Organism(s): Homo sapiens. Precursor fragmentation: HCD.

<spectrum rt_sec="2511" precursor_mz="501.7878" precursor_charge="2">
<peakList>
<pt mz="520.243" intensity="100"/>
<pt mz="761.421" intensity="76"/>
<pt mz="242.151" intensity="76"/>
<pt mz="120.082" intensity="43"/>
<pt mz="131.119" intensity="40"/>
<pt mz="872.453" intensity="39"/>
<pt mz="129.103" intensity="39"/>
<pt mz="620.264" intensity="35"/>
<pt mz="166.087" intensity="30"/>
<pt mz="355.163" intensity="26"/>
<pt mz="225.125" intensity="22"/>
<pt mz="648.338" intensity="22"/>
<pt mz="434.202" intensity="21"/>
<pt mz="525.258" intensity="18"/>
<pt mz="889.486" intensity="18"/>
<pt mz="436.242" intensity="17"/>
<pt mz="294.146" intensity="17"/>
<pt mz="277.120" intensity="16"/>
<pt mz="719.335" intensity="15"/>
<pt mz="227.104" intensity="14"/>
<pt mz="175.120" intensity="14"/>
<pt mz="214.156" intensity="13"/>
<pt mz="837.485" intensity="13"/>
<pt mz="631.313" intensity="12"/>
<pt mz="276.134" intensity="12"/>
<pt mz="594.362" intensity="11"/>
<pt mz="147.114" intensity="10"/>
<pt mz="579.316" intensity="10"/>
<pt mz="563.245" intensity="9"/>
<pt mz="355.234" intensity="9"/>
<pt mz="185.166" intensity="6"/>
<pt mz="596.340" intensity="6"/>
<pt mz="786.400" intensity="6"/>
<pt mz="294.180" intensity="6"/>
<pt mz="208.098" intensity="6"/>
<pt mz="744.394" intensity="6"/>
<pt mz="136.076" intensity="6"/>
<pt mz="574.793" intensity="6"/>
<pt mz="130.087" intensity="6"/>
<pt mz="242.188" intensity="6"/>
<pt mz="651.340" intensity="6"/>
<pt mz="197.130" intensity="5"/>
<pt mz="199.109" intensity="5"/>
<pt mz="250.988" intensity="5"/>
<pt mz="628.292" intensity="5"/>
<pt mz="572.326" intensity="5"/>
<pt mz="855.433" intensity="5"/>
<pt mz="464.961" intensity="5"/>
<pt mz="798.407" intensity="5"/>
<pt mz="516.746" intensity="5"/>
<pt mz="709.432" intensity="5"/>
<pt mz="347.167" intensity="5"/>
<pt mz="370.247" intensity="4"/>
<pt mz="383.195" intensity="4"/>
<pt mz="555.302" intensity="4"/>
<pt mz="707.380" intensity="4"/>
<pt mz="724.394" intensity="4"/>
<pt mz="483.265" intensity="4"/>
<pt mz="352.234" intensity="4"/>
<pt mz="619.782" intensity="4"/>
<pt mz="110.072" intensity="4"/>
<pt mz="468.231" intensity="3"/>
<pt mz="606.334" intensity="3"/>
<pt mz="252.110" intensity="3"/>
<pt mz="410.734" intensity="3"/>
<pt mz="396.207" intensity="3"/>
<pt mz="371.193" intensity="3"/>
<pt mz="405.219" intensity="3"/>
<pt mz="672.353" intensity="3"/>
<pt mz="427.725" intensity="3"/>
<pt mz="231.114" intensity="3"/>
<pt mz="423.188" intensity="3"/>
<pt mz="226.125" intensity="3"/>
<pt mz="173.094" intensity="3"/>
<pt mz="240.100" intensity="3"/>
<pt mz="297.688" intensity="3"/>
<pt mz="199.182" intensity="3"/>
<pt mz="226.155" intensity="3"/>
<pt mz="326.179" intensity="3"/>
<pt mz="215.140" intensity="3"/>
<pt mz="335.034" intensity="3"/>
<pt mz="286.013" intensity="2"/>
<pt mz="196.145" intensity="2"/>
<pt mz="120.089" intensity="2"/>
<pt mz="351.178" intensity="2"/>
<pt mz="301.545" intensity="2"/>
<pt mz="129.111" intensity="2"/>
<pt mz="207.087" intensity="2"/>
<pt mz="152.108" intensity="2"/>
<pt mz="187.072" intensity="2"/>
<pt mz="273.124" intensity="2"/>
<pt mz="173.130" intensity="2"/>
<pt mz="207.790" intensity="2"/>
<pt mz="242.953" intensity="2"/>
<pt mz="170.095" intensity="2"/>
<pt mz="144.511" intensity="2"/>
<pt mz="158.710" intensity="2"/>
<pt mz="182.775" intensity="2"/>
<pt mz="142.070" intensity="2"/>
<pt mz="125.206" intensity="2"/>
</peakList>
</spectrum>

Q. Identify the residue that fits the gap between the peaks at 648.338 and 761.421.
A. The distance between the peaks is 113.083, which fits the residue mass of leucine or isoleucine (L/I), 113.084.

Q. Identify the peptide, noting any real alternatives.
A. IQLKPEQF 99%

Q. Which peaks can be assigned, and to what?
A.
ion	m/z
imm(F)	120.082
y1	166.087
int PE-CO	199.109
a2	214.156
b2-NH3	225.125
int KP	226.155
int PE	227.104
b2	242.151
int LK	242.188
y2-H2O	276.134
y2-NH3	277.120
y2	294.146
int PEQ	355.163
b3	355.234
int QLK	370.247
b7-NH3 2+	410.734
y3	423.188
y7-H2O 2+	436.242
y4	520.243
y5-NH3	631.313
y5	648.338
b6	709.432
y6-NH3	744.394
y6	761.421
b7	837.485
y7-NH3	872.453
y7	889.486

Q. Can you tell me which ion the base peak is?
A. Identity of m/z 520.243: y4 - the last 4 residues (PEQF), charge 1+.

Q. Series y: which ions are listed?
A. y1, y2, y3, y4, y5, y6 and y7.